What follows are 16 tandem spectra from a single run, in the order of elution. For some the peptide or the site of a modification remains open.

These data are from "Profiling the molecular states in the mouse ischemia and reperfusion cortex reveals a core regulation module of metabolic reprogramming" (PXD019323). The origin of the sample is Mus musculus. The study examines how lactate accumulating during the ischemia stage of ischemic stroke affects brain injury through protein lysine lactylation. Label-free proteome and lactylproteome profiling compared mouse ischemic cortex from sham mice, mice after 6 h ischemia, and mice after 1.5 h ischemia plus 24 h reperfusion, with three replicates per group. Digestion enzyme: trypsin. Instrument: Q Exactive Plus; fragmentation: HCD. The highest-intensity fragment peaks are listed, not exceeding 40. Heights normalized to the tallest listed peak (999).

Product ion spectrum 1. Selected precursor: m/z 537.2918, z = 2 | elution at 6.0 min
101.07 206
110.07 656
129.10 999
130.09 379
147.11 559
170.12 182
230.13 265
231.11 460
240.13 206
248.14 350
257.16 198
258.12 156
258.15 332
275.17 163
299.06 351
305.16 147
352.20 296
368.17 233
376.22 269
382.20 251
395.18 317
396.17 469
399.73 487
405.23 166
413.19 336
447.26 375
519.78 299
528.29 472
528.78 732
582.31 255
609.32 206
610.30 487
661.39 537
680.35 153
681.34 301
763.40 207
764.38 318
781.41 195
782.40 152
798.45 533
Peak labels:
m/z 129.10: y1-H2O
m/z 528.78: p-NH3++
m/z 110.07: immonium H
m/z 147.11: y1
m/z 661.39: y5
m/z 798.45: y6
m/z 610.30: b4-NH3
m/z 399.73: y6++
m/z 528.29: p-H2O++
m/z 396.17: b3-NH3
m/z 130.09: y1-NH3
m/z 447.26: y4
m/z 248.14: a2
m/z 413.19: b3
m/z 258.15: y2-NH3
m/z 395.18: b3-H2O
m/z 681.34: b5-NH3
m/z 352.20: int(HK(hib))
m/z 376.22: y3
m/z 609.32: b4-H2O
m/z 101.07: a1
m/z 257.16: y2-H2O
m/z 275.17: y2
m/z 258.12: b2-H2O
m/z 680.35: b5-H2O
m/z 305.16: b4-H2O++
Call: QFHK(hib)ATQK
Match probability: 90%
PTMs: hydroxyisobutyrylation on K4 | Intensity explained: 74% | Measured neutral mass: 1072.569 Da

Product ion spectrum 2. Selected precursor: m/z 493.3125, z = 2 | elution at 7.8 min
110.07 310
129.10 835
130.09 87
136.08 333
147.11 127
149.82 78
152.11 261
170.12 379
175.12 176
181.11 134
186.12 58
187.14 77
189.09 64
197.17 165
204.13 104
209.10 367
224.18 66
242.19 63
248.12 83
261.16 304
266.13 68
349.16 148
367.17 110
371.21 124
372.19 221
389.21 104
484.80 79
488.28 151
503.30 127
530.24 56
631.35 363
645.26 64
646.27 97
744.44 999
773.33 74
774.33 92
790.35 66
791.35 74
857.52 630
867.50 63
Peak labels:
m/z 744.44: y5
m/z 857.52: y6
m/z 631.35: y4
m/z 175.12: y1
m/z 503.30: y3
m/z 484.80: p-NH3++
m/z 224.18: b2-H2O
m/z 242.19: b2
Call: KLLQNK(hib)R
Match probability: 90%
PTMs: hydroxyisobutyrylation on K6 | Intensity explained: 32% | Measured neutral mass: 984.610 Da

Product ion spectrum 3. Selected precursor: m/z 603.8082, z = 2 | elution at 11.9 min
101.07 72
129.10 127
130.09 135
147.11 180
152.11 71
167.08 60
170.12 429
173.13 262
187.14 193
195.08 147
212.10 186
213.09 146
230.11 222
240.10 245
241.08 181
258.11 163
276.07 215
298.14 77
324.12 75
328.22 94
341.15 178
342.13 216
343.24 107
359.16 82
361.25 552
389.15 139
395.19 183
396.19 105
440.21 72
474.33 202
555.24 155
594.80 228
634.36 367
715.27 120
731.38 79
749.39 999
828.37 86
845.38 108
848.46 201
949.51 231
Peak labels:
m/z 749.39: y5
m/z 361.25: y2
m/z 634.36: y4
m/z 240.10: b2-H2O
m/z 949.51: y7
m/z 594.80: p-H2O++
m/z 230.11: a2
m/z 342.13: b3-NH3
m/z 276.07: int(DC(cam))
m/z 474.33: y3
m/z 848.46: y6
m/z 241.08: b2-NH3
m/z 147.11: y1
m/z 341.15: b3-H2O
m/z 258.11: b2
m/z 555.24: b5-H2O
m/z 389.15: int(DC(cam)L)
m/z 130.09: y1-NH3
m/z 129.10: y1-H2O
m/z 715.27: b6-H2O
m/z 343.24: y2-H2O
m/z 328.22: int(LK(hib))
m/z 828.37: b7-H2O
m/z 359.16: b3
m/z 731.38: y5-H2O
m/z 440.21: b4-H2O
m/z 101.07: a1
Call: QETVDC(cam)LK(hib)K
Match probability: 90%
PTMs: carbamidomethylation on C6 and hydroxyisobutyrylation on K8 | Intensity explained: 73% | Measured neutral mass: 1205.602 Da

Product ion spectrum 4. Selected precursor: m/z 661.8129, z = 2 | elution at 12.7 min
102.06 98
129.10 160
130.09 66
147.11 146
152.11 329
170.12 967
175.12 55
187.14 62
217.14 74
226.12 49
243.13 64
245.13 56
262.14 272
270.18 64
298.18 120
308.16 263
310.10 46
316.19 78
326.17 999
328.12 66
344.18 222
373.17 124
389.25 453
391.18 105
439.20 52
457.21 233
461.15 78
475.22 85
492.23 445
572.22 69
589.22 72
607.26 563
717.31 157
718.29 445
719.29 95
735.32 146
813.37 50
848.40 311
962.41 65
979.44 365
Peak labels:
m/z 326.17: b2-H2O
m/z 607.26: y5
m/z 492.23: y4
m/z 718.29: y6-NH3
m/z 979.44: y8
m/z 848.40: y7
m/z 262.14: y2
m/z 457.21: b3-H2O
m/z 344.18: b2
m/z 129.10: y1-H2O
m/z 717.31: y6-H2O
m/z 147.11: y1
m/z 735.32: y6
m/z 373.17: y3-H2O
m/z 391.18: y3
m/z 102.06: a1
m/z 475.22: b3
m/z 316.19: a2
m/z 461.15: int(DTED)
m/z 217.14: int(ML-CO)
m/z 130.09: y1-NH3
m/z 962.41: y8-NH3
m/z 245.13: int(ML)
Call: EK(hib)MLQDTEDK
Match probability: 90%
PTMs: hydroxyisobutyrylation on K2 | Intensity explained: 65% | Measured neutral mass: 1321.611 Da

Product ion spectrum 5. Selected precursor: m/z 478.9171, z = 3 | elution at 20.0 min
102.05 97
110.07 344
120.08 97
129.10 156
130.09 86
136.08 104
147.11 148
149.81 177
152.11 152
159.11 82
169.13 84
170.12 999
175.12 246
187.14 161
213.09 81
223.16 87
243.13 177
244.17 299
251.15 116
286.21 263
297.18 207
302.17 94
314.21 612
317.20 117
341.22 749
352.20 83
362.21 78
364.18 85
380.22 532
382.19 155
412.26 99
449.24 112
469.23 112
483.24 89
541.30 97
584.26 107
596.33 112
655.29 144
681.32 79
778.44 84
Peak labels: no ion series assigned
Call: no reliable match
Measured neutral mass: 1433.729 Da

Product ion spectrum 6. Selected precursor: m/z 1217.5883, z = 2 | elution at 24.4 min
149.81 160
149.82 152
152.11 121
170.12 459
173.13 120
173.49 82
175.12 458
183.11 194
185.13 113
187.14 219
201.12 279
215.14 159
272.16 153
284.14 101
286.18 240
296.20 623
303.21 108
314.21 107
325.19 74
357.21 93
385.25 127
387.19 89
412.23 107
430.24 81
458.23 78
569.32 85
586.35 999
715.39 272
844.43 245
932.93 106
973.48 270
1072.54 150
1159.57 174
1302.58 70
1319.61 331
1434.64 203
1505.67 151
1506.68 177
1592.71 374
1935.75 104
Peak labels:
m/z 586.35: y4
m/z 296.20: b3-H2O
m/z 175.12: y1
m/z 1592.71: y13
m/z 1319.61: y10
m/z 201.12: b2
m/z 715.39: y5
m/z 973.48: y7
m/z 844.43: y6
m/z 286.18: int(TLA)
m/z 187.14: int(TL-CO)
m/z 1434.64: y11
m/z 183.11: b2-H2O
m/z 1506.68: y12 isotope
m/z 1159.57: y9
m/z 215.14: int(TL)
m/z 272.16: int(GK(hib))
m/z 1505.67: y12
m/z 1072.54: y8
m/z 385.25: b4
m/z 173.13: a2
m/z 185.13: int(LA)
m/z 303.21: y2
m/z 412.23: int(PWK)
m/z 314.21: b3
m/z 284.14: int(PW)
m/z 357.21: int(TLAA)
m/z 387.19: int(N(deam)GK(hib))
m/z 569.32: y4-NH3
m/z 458.23: int(AN(deam)GK(hib))
m/z 1302.58: y10-NH3
Call: VTLAAN(deam)GK(hib)SADC(cam)SVEEEPWKR
Match probability: 85%
PTMs: deamidation on N6, hydroxyisobutyrylation on K8 and carbamidomethylation on C12 | Intensity explained: 84% | Measured neutral mass: 2433.162 Da

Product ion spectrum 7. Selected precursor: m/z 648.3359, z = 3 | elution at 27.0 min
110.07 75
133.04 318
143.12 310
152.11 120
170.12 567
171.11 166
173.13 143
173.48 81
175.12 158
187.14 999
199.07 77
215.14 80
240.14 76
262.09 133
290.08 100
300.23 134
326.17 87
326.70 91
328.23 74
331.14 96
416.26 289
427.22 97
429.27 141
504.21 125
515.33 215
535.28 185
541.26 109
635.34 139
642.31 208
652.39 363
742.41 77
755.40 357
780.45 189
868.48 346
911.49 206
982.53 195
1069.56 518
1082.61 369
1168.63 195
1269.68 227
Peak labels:
m/z 1069.56: y9
m/z 652.39: y5
m/z 133.04: immonium C(cam)
m/z 143.12: a2
m/z 416.26: y3
m/z 1269.68: y11
m/z 515.33: y4
m/z 911.49: y7
m/z 982.53: y8
m/z 1168.63: y10
m/z 780.45: y6
m/z 535.28: y9++
m/z 171.11: b2
m/z 175.12: y1
m/z 635.34: y11++
m/z 262.09: int(C(cam)E-CO)
m/z 504.21: int(C(cam)EK(hib))
m/z 290.08: int(C(cam)E)
m/z 331.14: b3
m/z 326.70: y5++
m/z 742.41: y12++
m/z 110.07: immonium H
Call: VAC(cam)EK(hib)TVSAMQHVLQR
Match probability: 90%
PTMs: carbamidomethylation on C3 and hydroxyisobutyrylation on K5 | Intensity explained: 52% | Measured neutral mass: 1941.986 Da

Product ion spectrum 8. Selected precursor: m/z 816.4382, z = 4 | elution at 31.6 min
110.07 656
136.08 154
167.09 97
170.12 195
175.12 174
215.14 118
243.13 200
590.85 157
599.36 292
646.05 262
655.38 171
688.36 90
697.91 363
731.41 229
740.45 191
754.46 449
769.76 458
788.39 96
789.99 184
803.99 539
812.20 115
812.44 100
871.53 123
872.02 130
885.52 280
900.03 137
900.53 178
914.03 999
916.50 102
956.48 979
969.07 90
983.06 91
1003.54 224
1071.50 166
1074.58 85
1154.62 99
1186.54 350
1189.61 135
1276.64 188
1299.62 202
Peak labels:
m/z 914.03: b15++
m/z 956.48: y8
m/z 110.07: immonium H
m/z 803.99: b13++
m/z 769.76: b19+++
m/z 754.46: b12++
m/z 697.91: b11++
m/z 1186.54: y10
m/z 885.52: b14++
m/z 731.41: b18+++
m/z 1299.62: y11
m/z 243.13: int(EI)
m/z 175.12: y1
m/z 655.38: b16+++
m/z 590.85: b10++
m/z 136.08: immonium Y
m/z 215.14: int(LT)
m/z 788.39: y6
Call: RLNRPLTLSEK(hib)IVYGHLDDPANQEIER
Match probability: 40%
Measured neutral mass: 3261.724 Da

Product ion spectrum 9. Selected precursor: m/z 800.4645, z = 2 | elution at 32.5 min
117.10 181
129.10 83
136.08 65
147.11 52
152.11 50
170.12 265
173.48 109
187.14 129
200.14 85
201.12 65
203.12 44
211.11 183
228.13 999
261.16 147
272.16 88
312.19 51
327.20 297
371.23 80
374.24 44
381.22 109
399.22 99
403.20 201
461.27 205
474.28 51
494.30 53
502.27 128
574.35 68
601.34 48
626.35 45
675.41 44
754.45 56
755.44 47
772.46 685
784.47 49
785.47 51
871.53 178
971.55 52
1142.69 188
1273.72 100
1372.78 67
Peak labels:
m/z 228.13: b2
m/z 772.46: y7
m/z 327.20: b3
m/z 461.27: y4
m/z 403.20: int(MGK(hib))
m/z 1142.69: y10
m/z 211.11: b2-NH3
m/z 871.53: y8
m/z 261.16: y2
m/z 502.27: int(VMGK(hib))
m/z 1273.72: y11
m/z 399.22: int(PTIS)
m/z 272.16: int(GK(hib))
m/z 200.14: a2
m/z 129.10: y1-H2O
m/z 371.23: int(GK(hib)V)
m/z 574.35: y5
m/z 1372.78: y12
m/z 201.12: int(IS)
m/z 754.45: y7-H2O
m/z 147.11: y1
m/z 312.19: int(PTI)
m/z 755.44: y7-NH3
m/z 626.35: int(PTISIN)
m/z 675.41: y6
m/z 374.24: y3
Call: VQVMGK(hib)VPTISINK
Match probability: 90%
PTMs: hydroxyisobutyrylation on K6 | Intensity explained: 77% | Measured neutral mass: 1598.914 Da

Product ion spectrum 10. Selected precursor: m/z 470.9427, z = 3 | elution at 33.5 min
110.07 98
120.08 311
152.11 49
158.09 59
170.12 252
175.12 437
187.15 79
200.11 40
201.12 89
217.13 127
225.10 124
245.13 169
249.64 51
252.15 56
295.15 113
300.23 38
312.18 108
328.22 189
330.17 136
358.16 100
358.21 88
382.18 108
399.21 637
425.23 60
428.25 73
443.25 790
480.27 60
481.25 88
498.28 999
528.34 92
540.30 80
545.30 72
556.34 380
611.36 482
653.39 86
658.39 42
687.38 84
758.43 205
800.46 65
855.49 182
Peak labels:
m/z 498.28: y4
m/z 443.25: b3
m/z 399.21: y3
m/z 611.36: y5
m/z 175.12: y1
m/z 556.34: b4
m/z 120.08: immonium F
m/z 758.43: y6
m/z 328.22: b2
m/z 855.49: y7
m/z 245.13: int(PF)
m/z 330.17: int(K(hib)D)
m/z 217.13: int(PF-CO)
m/z 225.10: int(SH)
m/z 295.15: y2-NH3
m/z 382.18: y3-NH3
m/z 110.07: immonium H
m/z 528.34: a4
m/z 358.21: int(LPF)
m/z 481.25: y4-NH3
m/z 653.39: b5
m/z 540.30: int(K(hib)DLP)
m/z 428.25: y7++
m/z 800.46: b6
m/z 480.27: y4-H2O
m/z 158.09: y1-NH3
m/z 249.64: y4++
m/z 200.11: y3++
m/z 300.23: a2
Call: LK(hib)DLPFIVSHR
Match probability: 50%
Measured neutral mass: 1409.806 Da

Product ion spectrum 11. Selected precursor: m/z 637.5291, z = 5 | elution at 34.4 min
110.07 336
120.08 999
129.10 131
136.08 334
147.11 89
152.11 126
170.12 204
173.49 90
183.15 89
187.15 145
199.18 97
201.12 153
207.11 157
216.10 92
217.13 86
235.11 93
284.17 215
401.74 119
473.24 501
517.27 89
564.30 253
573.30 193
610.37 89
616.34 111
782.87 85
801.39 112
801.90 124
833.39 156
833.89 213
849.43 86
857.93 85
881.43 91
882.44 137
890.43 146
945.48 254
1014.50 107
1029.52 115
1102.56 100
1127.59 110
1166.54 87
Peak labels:
m/z 120.08: immonium F
m/z 473.24: b8++
m/z 110.07: immonium H
m/z 136.08: immonium Y
m/z 945.48: b8
m/z 564.30: b10-H2O++
m/z 284.17: y2
m/z 833.89: y12++ isotope
m/z 573.30: b10++
m/z 207.11: int(SF-CO)
m/z 833.39: y12++
m/z 201.12: int(IS)
m/z 129.10: y1-H2O
m/z 801.90: y12-CH4SO++ isotope
m/z 801.39: y12-CH4SO++
m/z 1127.59: b10-H2O
m/z 1102.56: y8-CH4SO
m/z 235.11: int(SF)
m/z 216.10: int(TN)
m/z 881.43: y13-NH3++
m/z 610.37: b5
m/z 147.11: y1
m/z 1166.54: y8
m/z 782.87: y11++
Call: RKPVEGYDISFLITNFHTEQM(ox)YK(hib)HK
Match probability: 35%
Measured neutral mass: 3182.609 Da

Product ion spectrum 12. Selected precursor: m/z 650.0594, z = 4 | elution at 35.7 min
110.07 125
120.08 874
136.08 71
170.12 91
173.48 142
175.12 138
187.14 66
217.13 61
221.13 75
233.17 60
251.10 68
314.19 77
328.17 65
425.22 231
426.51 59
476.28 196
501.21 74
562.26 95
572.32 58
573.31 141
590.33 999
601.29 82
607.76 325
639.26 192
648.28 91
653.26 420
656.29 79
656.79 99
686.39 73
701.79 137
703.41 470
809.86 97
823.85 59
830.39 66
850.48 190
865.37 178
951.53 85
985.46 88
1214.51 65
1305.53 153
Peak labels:
m/z 590.33: y4
m/z 120.08: immonium F
m/z 703.41: y5
m/z 653.26: b10++
m/z 476.28: y3
m/z 850.48: y6
m/z 865.37: b14-H2O++
m/z 1305.53: b10
m/z 573.31: y4-NH3
m/z 175.12: y1
m/z 701.79: b11++
m/z 110.07: immonium H
m/z 648.28: b5
m/z 985.46: b8
m/z 951.53: y7
m/z 501.21: b4
m/z 686.39: y5-NH3
m/z 830.39: b7-H2O
m/z 823.85: b13++
m/z 572.32: y4-H2O
Call: FSEHFSIHC(cam)C(cam)PPFTFLNSK(hib)R
Match probability: 90%
PTMs: carbamidomethylation on C9, carbamidomethylation on C10 and hydroxyisobutyrylation on K19 | Intensity explained: 69% | Measured neutral mass: 2596.208 Da

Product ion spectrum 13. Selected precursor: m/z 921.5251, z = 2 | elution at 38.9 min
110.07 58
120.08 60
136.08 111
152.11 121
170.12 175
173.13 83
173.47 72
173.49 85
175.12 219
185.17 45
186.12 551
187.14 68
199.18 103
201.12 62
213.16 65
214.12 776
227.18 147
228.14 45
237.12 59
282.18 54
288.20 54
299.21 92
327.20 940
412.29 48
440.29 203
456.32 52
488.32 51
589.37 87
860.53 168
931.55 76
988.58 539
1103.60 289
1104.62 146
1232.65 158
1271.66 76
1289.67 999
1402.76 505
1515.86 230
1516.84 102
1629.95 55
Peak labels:
m/z 1289.67: y12
m/z 327.20: b3
m/z 214.12: b2
m/z 186.12: a2
m/z 988.58: y9
m/z 1402.76: y13
m/z 1103.60: y10
m/z 175.12: y1
m/z 440.29: b4
m/z 860.53: y7
m/z 1232.65: y11
m/z 227.18: int(LL)
m/z 199.18: int(LL-CO)
m/z 299.21: a3
m/z 589.37: y5
m/z 173.13: int(SL-CO)
m/z 1271.66: y12-H2O
m/z 213.16: int(VL)
m/z 201.12: int(SL)
m/z 288.20: y2
m/z 488.32: y4
m/z 412.29: a4
m/z 185.17: int(VL-CO)
Call: NVLLLGEDGAGK(hib)TSLIR
Match probability: 90%
PTMs: hydroxyisobutyrylation on K12 | Intensity explained: 80% | Measured neutral mass: 1841.036 Da

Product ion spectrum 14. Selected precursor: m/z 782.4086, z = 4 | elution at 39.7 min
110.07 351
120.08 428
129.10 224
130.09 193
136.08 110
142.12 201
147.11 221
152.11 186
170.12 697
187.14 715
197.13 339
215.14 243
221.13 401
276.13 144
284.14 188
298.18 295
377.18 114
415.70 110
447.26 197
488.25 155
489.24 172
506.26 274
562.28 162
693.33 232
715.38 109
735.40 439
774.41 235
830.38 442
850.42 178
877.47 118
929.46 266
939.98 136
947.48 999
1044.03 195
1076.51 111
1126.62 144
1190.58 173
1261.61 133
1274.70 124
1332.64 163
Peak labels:
m/z 187.14: a2
m/z 830.38: y7
m/z 120.08: immonium F
m/z 110.07: immonium H
m/z 197.13: b2-H2O
m/z 298.18: b3-H2O
m/z 929.46: y8
m/z 215.14: b2
m/z 693.33: y6
m/z 129.10: y1-H2O
m/z 147.11: y1
m/z 447.26: y4
m/z 1044.03: y18++
m/z 130.09: y1-NH3
m/z 284.14: int(PW)
m/z 1332.64: y12
m/z 562.28: y5
m/z 276.13: int(FQ)
m/z 1261.61: y11
m/z 377.18: int(TFQ)
m/z 415.70: y7++
Call: LTTFQALQHPWVTGK(hib)AANFVHMDTAQK
Match probability: 35%
Measured neutral mass: 3125.605 Da

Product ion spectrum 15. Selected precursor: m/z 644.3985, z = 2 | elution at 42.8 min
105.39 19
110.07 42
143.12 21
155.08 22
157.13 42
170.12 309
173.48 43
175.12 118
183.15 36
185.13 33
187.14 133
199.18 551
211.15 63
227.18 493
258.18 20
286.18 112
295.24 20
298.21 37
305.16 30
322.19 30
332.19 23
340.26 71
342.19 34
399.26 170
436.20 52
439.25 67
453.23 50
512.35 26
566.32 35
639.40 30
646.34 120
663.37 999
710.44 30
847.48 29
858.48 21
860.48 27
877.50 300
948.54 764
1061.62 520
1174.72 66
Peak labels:
m/z 663.37: y5
m/z 948.54: y7
m/z 199.18: a2
m/z 1061.62: y8
m/z 227.18: b2
m/z 877.50: y6
m/z 399.26: int(IAK(hib))
m/z 646.34: y5-NH3
m/z 175.12: y1
m/z 286.18: int(AK(hib))
m/z 340.26: b3
m/z 439.25: y6++
m/z 1174.72: y9
m/z 211.15: int(PI)
m/z 436.20: y3-NH3
m/z 453.23: y3
m/z 157.13: int(IA-CO)
m/z 298.21: int(LIA)
m/z 183.15: int(PI-CO)
m/z 566.32: y4
m/z 342.19: int(PIM)
m/z 185.13: int(IA)
m/z 305.16: y2-NH3
m/z 322.19: y2
m/z 860.48: y6-NH3
m/z 512.35: int(LIAK(hib))
m/z 332.19: y5++
m/z 258.18: int(AK(hib)-CO)
Call: ILIAK(hib)PIMFR
Match probability: 90%
PTMs: hydroxyisobutyrylation on K5 | Intensity explained: 87% | Measured neutral mass: 1286.782 Da

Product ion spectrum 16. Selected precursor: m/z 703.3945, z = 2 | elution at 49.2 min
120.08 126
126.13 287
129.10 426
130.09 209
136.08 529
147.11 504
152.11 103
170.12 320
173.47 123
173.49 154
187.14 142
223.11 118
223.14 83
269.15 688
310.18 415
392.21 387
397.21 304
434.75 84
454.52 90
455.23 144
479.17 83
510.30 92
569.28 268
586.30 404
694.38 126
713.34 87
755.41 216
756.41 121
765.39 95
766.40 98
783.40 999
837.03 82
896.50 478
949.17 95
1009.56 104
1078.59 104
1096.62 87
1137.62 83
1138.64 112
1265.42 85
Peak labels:
m/z 136.08: immonium Y
m/z 147.11: y1
m/z 896.50: b7
m/z 129.10: y1-H2O
m/z 310.18: y2
m/z 397.21: y3
m/z 130.09: y1-NH3
m/z 120.08: immonium F
m/z 694.38: p-H2O++
m/z 1009.56: b8
m/z 1078.59: b9-H2O
m/z 510.30: y4
m/z 1096.62: b9
Call: FKGIK(lac)SYISYK
Match probability: 25%
Next best: FK(lac)GIKSYISYK (15%)
Same sequence; the site is what is uncertain.
Measured neutral mass: 1404.774 Da